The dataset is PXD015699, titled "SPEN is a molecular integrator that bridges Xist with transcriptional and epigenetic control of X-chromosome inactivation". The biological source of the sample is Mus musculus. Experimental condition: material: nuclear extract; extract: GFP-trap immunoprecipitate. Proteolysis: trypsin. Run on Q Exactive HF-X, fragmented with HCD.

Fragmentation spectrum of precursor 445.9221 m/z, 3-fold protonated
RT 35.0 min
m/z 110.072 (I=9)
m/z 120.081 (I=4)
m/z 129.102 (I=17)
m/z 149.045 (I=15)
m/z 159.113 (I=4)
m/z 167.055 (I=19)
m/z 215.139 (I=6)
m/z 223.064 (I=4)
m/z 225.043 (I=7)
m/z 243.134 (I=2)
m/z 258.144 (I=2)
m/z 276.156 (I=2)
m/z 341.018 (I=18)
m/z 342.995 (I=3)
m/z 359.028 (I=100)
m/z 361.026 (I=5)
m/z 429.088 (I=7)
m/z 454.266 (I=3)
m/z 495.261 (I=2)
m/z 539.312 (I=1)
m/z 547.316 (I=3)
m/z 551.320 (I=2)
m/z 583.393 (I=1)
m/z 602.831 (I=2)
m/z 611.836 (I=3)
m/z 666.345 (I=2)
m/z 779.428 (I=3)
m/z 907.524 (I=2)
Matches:
1. IESVKLDFKEK | near certain, 99%
Elemental formula: C61H102N14O19; Calculated mass: 1334.7446 Da; Error: -0.1 ppm; Explained intensity: 22%; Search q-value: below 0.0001; Protein match: Microtubule-associated protein 2 (Map2, P20357); Order not shown by the fragments: S3-V4, F8-K9, E10-K11
Peak assignments:
276.156 y2 +EK
551.320 y4 +FK
666.345 y5 +D
779.428 y6 +L
907.524 y7 +K
454.266 y7^2
547.316 y9^2 +SV
611.836 y10^2 +E
243.134 b2 +IE
129.102 y1-18
258.144 y2-18
602.831 y10-18^2
215.139 a2
120.081 immonium F